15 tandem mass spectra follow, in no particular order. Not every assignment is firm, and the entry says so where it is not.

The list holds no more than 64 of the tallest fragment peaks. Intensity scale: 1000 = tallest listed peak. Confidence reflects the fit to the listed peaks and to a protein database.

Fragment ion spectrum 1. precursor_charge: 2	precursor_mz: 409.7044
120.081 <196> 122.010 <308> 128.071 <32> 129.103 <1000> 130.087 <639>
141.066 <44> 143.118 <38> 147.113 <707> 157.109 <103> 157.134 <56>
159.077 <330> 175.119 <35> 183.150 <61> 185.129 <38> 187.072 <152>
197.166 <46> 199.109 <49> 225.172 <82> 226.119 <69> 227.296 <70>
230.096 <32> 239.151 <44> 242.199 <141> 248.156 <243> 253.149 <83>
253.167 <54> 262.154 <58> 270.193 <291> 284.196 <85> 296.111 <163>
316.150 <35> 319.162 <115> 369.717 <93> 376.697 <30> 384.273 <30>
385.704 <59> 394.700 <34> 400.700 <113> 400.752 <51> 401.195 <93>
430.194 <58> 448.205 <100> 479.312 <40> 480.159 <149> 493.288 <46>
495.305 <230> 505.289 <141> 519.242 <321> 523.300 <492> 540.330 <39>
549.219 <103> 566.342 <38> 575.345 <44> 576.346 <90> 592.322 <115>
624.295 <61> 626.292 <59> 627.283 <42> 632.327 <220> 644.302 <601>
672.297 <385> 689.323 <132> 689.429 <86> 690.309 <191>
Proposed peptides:
  RLPS(-h2o)SC(mmts)K: 40%
  RLPSS(-h2o)C(mmts)K: 40%
Same sequence; the site is what is uncertain.
Ions assigned, assuming the first: 129.103 y1-H2O+ | 130.087 y1-NH3+ | 147.113 y1+ | 242.199 a2+ | 253.149 b5-H2O++ | 253.167 b2-NH3+ | 262.154 b5++ | 270.193 b2+ | 296.111 y2+ | 400.700 precursor-H2O++ | 401.195 precursor-NH3++ | 495.305 a5+ | 505.289 b5-H2O+ | 523.300 b5+ | 549.219 y5+ | 644.302 a6+ | 672.297 b6+

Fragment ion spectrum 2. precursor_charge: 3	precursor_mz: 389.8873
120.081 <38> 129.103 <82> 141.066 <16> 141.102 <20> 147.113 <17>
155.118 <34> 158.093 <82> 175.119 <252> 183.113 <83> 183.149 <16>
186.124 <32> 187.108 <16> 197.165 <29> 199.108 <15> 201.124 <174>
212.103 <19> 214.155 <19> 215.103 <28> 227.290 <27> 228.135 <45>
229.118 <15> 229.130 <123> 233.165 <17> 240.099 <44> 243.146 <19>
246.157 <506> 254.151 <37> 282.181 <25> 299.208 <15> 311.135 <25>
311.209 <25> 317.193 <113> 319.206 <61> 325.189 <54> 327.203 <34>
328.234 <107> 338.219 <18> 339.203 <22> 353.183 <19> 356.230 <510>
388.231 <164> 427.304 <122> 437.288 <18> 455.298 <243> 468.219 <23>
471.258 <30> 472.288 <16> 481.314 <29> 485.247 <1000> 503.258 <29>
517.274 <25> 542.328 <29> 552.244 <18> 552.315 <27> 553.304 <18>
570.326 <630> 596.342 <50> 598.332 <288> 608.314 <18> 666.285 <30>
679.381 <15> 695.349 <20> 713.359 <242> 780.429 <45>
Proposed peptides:
  KGGLVDID(-h2o)AAAR: 90%
Ions assigned: 158.093 y1-NH3+ | 175.119 y1+ | 186.124 b2+ | 187.108 internal-VD-CO | 201.124 internal-DI-CO | 215.103 internal-VD | 228.135 internal-GGL | 229.118 internal-DI | 229.130 y2-NH3+ | 240.099 internal-D(-h2o)AA | 243.146 b3+ | 246.157 y2+ | 311.135 internal-D(-h2o)AAA | 317.193 y3+ | 327.203 internal-GGLV | 328.234 a4+ | 338.219 b4-H2O+ | 339.203 b4-NH3+ | 353.183 internal-ID(-h2o)AA | 356.230 b4+ | 388.231 y4+ | 427.304 a5+ | 437.288 b5-H2O+ | 455.298 b5+ | 468.219 y5-NH3+ | 485.247 y5+ | 542.328 a6+ | 552.315 b6-H2O+ | 553.304 b6-NH3+ | 570.326 b6+ | 598.332 y6+ | 695.349 y7-H2O+ | 713.359 y7+ | 780.429 b8+

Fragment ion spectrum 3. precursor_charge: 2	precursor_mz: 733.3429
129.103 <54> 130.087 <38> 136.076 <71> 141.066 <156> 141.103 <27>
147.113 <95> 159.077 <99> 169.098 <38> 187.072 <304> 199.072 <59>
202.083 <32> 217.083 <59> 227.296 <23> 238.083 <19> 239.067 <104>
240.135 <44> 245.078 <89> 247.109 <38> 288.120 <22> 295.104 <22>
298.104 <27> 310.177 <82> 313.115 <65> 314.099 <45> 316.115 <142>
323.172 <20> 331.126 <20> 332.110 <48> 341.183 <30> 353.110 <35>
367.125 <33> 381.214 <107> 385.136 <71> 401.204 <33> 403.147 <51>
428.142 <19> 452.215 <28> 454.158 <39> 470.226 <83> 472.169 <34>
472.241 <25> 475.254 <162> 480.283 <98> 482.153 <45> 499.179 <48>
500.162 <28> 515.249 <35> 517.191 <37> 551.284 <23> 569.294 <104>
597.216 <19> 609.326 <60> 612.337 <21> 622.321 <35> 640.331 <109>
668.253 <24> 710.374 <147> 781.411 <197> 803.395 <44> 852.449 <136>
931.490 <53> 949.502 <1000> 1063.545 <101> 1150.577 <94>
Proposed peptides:
  ADESNPAATEVAYK: 99%
Ions assigned: 129.103 y1-H2O+ | 130.087 y1-NH3+ | 136.076 immonium Y | 141.103 internal-PA-CO | 147.113 y1+ | 159.077 a2+ | 169.098 internal-PA | 187.072 b2+ | 199.072 internal-ES-H2O | 202.083 internal-SN | 217.083 internal-ES | 240.135 internal-PAA | 245.078 internal-DE | 288.120 a3+ | 298.104 b3-H2O+ | 310.177 y2+ | 313.115 internal-ESN-H2O | 314.099 internal-DES-H2O | 316.115 b3+ | 331.126 internal-ESN | 332.110 internal-DES | 341.183 internal-PAAT | 381.214 y3+ | 385.136 b4-H2O+ | 401.204 internal-ATEV | 403.147 b4+ | 470.226 internal-PAATE | 475.254 y9++ | 480.283 y4+ | 499.179 b5-H2O+ | 500.162 b5-NH3+ | 517.191 b5+ | 569.294 internal-PAATEV | 597.216 b6-NH3+ | 609.326 y5+ | 668.253 b7-NH3+ | 710.374 y6+ | 781.411 y7+ | 852.449 y8+ | 931.490 y9-H2O+ | 949.502 y9+ | 1063.545 y10+ | 1150.577 y11+

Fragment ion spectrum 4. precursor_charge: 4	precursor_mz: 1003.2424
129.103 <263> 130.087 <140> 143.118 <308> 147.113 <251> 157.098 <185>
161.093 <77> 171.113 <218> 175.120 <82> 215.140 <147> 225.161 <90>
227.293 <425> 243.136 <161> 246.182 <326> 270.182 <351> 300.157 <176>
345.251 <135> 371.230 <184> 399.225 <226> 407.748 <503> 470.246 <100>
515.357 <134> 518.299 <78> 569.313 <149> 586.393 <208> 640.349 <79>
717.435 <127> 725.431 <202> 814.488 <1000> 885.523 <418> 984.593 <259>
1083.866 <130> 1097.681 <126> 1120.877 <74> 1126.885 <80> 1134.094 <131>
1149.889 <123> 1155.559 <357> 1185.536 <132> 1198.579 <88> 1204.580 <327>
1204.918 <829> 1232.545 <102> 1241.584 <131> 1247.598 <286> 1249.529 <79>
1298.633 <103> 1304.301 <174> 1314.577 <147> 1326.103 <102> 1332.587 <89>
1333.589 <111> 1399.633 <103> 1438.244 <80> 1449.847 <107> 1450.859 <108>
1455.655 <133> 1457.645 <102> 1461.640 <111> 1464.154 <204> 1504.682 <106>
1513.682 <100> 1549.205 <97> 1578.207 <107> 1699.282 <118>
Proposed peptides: unidentified

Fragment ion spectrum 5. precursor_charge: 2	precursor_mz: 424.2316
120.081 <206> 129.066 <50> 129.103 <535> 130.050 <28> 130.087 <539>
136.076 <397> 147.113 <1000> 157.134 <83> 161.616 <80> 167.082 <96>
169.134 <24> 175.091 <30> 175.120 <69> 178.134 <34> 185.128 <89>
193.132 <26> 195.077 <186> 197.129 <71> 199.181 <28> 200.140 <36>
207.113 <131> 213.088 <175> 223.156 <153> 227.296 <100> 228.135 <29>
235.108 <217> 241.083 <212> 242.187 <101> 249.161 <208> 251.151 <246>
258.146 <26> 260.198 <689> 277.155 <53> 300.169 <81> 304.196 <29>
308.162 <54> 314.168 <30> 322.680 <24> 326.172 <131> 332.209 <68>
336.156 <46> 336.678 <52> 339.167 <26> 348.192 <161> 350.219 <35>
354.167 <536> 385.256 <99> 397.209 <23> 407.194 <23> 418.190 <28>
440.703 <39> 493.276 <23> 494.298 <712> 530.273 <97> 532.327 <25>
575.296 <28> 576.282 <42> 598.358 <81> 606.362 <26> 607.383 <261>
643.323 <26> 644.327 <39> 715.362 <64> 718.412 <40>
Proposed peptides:
  EE(-h2o)LAYLK: 50%
  E(-h2o)ELAYLK: 40%
Same sequence; the site is what is uncertain.
Ions assigned, assuming the first: 129.103 y1-H2O+ | 130.087 y1-NH3+ | 136.076 immonium Y | 147.113 y1+ | 157.134 internal-LA-CO | 185.128 internal-LA | 207.113 internal-AY-CO | 213.088 a2+ | 235.108 internal-AY | 241.083 b2+ | 242.187 y2-H2O+ | 249.161 internal-YL-CO | 260.198 y2+ | 277.155 internal-YL | 304.196 y5++ | 326.172 a3+ | 336.156 b3-H2O+ | 348.192 internal-LAY | 354.167 b3+ | 407.194 b4-H2O+ | 494.298 y4+ | 607.383 y5+ | 718.412 y6+

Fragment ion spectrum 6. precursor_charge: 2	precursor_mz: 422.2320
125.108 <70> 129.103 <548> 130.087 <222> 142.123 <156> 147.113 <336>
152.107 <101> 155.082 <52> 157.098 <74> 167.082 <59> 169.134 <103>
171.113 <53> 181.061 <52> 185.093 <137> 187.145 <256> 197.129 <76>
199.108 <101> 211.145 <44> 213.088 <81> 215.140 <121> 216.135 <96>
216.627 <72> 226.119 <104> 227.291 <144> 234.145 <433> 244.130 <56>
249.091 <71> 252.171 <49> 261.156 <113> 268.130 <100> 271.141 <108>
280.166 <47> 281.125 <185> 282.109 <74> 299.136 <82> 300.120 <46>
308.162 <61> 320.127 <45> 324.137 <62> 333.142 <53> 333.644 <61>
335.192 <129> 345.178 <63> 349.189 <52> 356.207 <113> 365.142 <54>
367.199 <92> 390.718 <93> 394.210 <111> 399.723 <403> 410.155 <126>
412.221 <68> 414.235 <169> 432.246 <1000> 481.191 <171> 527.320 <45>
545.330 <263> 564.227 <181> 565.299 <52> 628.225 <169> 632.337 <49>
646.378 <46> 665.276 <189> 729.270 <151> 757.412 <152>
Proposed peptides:
  NT(-h2o)TLPTSK: 85%
Ions assigned: 129.103 y1-H2O+ | 130.087 y1-NH3+ | 147.113 y1+ | 157.098 internal-T(-h2o)T-CO | 167.082 internal-T(-h2o)T-H2O | 171.113 internal-PT-CO | 181.061 b2-NH3+ | 185.093 internal-T(-h2o)T | 187.145 internal-TL-CO | 197.129 internal-TL-H2O | 199.108 internal-PT | 211.145 internal-LP | 215.140 internal-TL | 216.135 y2-H2O+ | 216.627 y4++ | 234.145 y2+ | 271.141 a3+ | 281.125 b3-H2O+ | 282.109 b3-NH3+ | 299.136 b3+ | 335.192 y3+ | 356.207 y7-H2O++ | 394.210 b4-H2O+ | 412.221 b4+ | 414.235 y4-H2O+ | 432.246 y4+ | 527.320 y5-H2O+ | 545.330 y5+ | 646.378 y6+

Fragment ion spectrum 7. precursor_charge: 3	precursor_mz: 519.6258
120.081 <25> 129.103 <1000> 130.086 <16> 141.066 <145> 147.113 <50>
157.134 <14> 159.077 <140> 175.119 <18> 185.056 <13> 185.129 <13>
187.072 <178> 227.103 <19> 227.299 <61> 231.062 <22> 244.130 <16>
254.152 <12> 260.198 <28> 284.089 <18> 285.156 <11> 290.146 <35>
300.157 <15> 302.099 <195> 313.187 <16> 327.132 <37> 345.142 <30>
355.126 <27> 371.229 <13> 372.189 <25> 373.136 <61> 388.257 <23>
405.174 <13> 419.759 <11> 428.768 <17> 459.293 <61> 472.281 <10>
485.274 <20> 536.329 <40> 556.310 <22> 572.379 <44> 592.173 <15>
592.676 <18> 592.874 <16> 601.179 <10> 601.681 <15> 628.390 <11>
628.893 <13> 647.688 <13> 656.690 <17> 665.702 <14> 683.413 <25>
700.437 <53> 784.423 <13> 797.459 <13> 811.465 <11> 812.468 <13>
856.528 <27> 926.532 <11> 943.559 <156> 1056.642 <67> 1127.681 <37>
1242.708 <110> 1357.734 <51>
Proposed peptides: no reliable match

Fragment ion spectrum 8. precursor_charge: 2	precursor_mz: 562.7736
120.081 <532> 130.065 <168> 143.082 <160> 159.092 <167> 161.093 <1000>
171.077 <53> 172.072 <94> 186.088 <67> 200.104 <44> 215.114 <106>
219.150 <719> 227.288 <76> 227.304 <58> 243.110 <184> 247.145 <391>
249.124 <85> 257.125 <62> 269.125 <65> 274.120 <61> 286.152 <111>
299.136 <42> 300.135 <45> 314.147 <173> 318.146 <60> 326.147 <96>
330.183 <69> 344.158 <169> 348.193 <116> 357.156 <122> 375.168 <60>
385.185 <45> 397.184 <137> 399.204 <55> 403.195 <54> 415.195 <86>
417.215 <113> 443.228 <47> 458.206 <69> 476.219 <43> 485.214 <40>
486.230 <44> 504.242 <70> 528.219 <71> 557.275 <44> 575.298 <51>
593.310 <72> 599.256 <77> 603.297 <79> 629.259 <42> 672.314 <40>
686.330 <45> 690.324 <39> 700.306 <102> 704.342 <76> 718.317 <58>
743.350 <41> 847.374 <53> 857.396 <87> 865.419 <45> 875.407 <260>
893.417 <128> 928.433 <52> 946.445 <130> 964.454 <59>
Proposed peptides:
  VFTSWTGGGAAA: 99%
Ions assigned: 120.081 immonium F | 143.082 y2-H2O+ | 159.092 immonium W | 161.093 y2+ | 172.072 internal-GGG | 186.088 internal-GGA | 200.104 internal-GAA | 219.150 a2+ | 243.110 internal-GGGA | 247.145 b2+ | 249.124 internal-FT | 257.125 internal-GGAA | 274.120 internal-SW | 330.183 b3-H2O+ | 348.193 b3+ | 357.156 internal-TSW-H2O | 375.168 internal-TSW | 403.195 y6+ | 417.215 b4-H2O+ | 476.219 internal-TSWT | 486.230 y7-H2O+ | 504.242 y7+ | 603.297 b5-H2O+ | 672.314 y8-H2O+ | 690.324 y8+ | 704.342 b6-H2O+ | 865.419 a9+ | 875.407 b9-H2O+ | 893.417 b9+ | 946.445 b10-H2O+ | 964.454 b10+

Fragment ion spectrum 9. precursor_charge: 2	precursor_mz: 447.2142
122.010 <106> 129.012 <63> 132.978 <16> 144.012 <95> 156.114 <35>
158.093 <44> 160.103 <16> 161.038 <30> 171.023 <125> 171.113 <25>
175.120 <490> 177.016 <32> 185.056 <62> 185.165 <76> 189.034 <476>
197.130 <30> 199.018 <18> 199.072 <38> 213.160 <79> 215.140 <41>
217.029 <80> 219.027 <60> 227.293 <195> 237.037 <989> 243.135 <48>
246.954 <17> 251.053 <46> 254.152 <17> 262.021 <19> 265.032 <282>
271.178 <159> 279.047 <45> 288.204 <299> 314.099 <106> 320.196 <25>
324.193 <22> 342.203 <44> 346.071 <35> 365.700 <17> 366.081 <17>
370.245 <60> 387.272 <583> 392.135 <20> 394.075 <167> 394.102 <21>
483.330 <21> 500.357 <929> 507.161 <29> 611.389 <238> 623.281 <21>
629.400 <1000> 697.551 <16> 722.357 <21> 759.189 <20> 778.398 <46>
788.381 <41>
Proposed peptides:
  DC(mmts)ELVIR: 50%
  DC(mmts)EIVIR: 50%
Mass alone cannot separate the I and L versions.
Ions assigned, assuming the first: 158.093 y1-NH3+ | 175.120 y1+ | 185.165 internal-LV-CO | 213.160 internal-LV | 215.140 internal-EL-CO | 237.037 a2+ | 243.135 internal-EL | 251.053 internal-C(mmts)E-CO | 265.032 b2+ | 271.178 y2-NH3+ | 279.047 internal-C(mmts)E | 288.204 y2+ | 324.193 internal-ELV-H2O | 342.203 internal-ELV | 366.081 a3+ | 370.245 y3-NH3+ | 387.272 y3+ | 392.135 internal-C(mmts)EL | 394.075 b3+ | 483.330 y4-NH3+ | 500.357 y4+ | 507.161 b4+ | 611.389 y5-H2O+ | 629.400 y5+ | 778.398 y6+

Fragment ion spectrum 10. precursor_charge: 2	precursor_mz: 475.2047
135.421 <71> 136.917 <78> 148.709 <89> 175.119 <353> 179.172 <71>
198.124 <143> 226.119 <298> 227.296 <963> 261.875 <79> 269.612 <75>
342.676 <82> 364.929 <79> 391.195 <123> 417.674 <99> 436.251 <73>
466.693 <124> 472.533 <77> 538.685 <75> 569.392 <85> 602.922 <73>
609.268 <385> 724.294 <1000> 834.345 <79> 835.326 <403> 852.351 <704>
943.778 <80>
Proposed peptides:
  PQDSMTDR: 99%
Ions assigned: 175.119 y1+ | 198.124 a2+ | 226.119 b2+ | 391.195 y3+ | 417.674 y7-H2O++ | 466.693 precursor-NH3++ | 609.268 y5+ | 724.294 y6+ | 834.345 y7-H2O+ | 835.326 y7-NH3+ | 852.351 y7+

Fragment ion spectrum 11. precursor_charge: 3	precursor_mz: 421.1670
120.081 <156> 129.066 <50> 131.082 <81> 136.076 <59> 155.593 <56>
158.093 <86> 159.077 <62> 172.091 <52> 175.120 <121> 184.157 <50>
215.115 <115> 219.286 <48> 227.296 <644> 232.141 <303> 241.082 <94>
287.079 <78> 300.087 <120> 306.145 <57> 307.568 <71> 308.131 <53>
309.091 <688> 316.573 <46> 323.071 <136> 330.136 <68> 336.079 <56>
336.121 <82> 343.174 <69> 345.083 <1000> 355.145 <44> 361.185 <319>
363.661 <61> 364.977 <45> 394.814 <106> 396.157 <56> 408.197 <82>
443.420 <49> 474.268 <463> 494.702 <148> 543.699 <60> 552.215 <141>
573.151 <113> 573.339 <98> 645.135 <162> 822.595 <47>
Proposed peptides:
  GTDC(mmts)LDVLEGR + a calcium ion in place of two protons (+37.947 Da) (site open): 90%
Ions assigned: 131.082 a2+ | 158.093 y1-NH3+ | 159.077 b2+ | 172.091 y3-H2O++ | 175.120 y1+ | 215.115 y2-NH3+ | 232.141 y2+ | 330.136 y8+++ | 343.174 y3-H2O+ | 355.145 y6-NH3++ | 361.185 y3+ | 363.661 y6++ | 474.268 y4+ | 494.702 y8++ | 543.699 y9-NH3++ | 552.215 y9++ | 573.339 y5+

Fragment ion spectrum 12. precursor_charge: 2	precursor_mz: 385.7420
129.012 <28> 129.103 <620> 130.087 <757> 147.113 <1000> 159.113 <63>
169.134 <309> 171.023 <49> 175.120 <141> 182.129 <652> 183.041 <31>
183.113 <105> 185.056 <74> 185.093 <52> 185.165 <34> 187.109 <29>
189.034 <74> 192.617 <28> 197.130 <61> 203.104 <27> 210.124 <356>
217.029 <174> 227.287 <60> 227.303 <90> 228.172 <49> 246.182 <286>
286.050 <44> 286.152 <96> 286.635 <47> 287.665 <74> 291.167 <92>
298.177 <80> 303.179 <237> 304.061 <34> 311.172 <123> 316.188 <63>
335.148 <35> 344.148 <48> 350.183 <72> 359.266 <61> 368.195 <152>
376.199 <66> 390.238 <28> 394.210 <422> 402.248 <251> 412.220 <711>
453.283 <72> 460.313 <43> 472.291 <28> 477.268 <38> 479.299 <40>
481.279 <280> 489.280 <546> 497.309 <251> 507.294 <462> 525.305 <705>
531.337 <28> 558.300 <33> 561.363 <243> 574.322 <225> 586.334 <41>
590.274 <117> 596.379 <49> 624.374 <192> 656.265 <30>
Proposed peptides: none found

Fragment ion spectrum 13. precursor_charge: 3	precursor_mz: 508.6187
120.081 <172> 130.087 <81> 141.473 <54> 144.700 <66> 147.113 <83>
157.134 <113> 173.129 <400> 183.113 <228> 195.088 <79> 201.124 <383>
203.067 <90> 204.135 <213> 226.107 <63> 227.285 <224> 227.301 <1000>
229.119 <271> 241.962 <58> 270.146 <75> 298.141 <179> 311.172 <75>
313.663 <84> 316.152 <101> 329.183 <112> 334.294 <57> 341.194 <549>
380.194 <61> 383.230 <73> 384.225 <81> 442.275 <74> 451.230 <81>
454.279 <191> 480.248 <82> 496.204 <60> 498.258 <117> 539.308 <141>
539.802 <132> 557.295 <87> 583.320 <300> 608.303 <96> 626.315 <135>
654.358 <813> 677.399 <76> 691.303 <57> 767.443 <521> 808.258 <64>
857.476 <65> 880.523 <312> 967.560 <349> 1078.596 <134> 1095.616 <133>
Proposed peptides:
  LDSLQSLLAEIHGK: 99%
Ions assigned: 130.087 y1-NH3+ | 147.113 y1+ | 195.088 internal-HG | 201.124 a2+ | 203.067 internal-DS | 204.135 y2+ | 229.119 b2+ | 298.141 b3-H2O+ | 311.172 internal-SLQ-H2O | 316.152 b3+ | 329.183 internal-SLQ | 341.194 y3+ | 380.194 internal-EIH | 384.225 y7++ | 451.230 internal-AEIH | 454.279 y4+ | 539.308 y10-H2O++ | 539.802 y10-NH3++ | 557.295 b5+ | 583.320 y5+ | 626.315 b6-H2O+ | 654.358 y6+ | 767.443 y7+ | 880.523 y8+ | 967.560 y9+ | 1078.596 y10-NH3+ | 1095.616 y10+

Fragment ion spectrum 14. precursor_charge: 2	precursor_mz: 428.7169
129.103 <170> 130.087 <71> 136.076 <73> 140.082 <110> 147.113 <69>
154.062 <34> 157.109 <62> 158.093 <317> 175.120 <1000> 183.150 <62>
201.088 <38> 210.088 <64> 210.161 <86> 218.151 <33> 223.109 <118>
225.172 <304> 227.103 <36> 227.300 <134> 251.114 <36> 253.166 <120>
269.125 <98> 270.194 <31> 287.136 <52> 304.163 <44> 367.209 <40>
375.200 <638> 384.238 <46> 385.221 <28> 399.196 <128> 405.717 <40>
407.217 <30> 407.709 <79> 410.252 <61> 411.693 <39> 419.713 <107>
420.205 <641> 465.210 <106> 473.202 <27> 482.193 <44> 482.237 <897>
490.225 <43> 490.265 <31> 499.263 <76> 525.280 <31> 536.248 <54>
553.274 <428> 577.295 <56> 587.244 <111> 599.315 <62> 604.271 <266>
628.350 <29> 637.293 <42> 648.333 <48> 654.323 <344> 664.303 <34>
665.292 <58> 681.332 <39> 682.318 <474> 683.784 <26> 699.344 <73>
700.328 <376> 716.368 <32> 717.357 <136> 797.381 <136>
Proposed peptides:
  RLN(-nh3)DAER: 50%
Ions assigned: 157.109 y1-H2O+ | 158.093 y1-NH3+ | 175.120 y1+ | 201.088 internal-AE | 253.166 b2-NH3+ | 270.194 b2+ | 287.136 y2-NH3+ | 304.163 y2+ | 367.209 b3+ | 375.200 y3+ | 419.713 precursor-H2O++ | 420.205 precursor-NH3++ | 465.210 b4-NH3+ | 473.202 y4-NH3+ | 482.237 b4+ | 490.225 y4+ | 525.280 a5+ | 536.248 b5-NH3+ | 553.274 b5+ | 587.244 y5+ | 654.323 a6+ | 664.303 b6-H2O+ | 665.292 b6-NH3+ | 682.318 b6+ | 700.328 y6+

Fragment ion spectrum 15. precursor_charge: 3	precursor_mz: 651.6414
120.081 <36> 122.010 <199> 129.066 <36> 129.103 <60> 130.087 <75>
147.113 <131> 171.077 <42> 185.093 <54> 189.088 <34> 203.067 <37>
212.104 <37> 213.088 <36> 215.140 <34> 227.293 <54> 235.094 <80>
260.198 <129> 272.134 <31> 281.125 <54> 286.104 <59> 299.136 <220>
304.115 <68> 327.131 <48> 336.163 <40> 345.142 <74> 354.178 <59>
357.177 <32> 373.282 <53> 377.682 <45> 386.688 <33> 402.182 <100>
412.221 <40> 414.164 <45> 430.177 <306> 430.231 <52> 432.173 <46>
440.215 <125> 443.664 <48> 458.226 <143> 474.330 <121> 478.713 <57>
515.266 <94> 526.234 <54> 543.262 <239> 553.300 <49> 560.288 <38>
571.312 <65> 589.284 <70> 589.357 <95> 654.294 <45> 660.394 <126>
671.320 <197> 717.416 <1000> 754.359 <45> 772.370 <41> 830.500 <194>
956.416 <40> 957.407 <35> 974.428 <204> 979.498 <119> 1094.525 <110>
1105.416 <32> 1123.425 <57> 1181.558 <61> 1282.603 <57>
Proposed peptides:
  PSNMLQTSDC(mmts)LGADTLIK: 99%
Ions assigned: 129.066 internal-GA | 129.103 y1-H2O+ | 130.087 y1-NH3+ | 147.113 y1+ | 171.077 internal-TS-H2O | 185.093 b2+ | 189.088 internal-TS | 203.067 internal-SD | 215.140 internal-TL | 260.198 y2+ | 281.125 b3-H2O+ | 286.104 internal-TSD-H2O | 299.136 b3+ | 304.115 internal-TSD | 345.142 internal-GADT | 357.177 internal-LGAD | 373.282 y3+ | 402.182 a4+ | 430.177 b4+ | 430.231 internal-LQTS | 432.173 internal-QTSD | 474.330 y4+ | 515.266 a5+ | 526.234 b5-NH3+ | 543.262 b5+ | 589.357 y5+ | 654.294 b6-NH3+ | 660.394 y6+ | 671.320 b6+ | 717.416 y7+ | 754.359 b7-H2O+ | 772.370 b7+ | 830.500 y8+ | 956.416 b9-H2O+ | 957.407 b9-NH3+ | 974.428 b9+ | 979.498 y9+ | 1094.525 y10+ | 1105.416 b10-H2O+ | 1123.425 b10+ | 1181.558 y11+ | 1282.603 y12+

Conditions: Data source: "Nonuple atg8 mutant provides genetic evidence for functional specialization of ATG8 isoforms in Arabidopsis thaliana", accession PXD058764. organism=Arabidopsis thaliana. Sample conditions: strain: Col-0; material: seedlings, 7-day-old; extract: streptavidin pull-down of biotinylated proteins, on-bead trypsin digest. Proteolytic enzyme: trypsin. The instrument was Orbitrap Exploris 480, and the fragmentation method was HCD.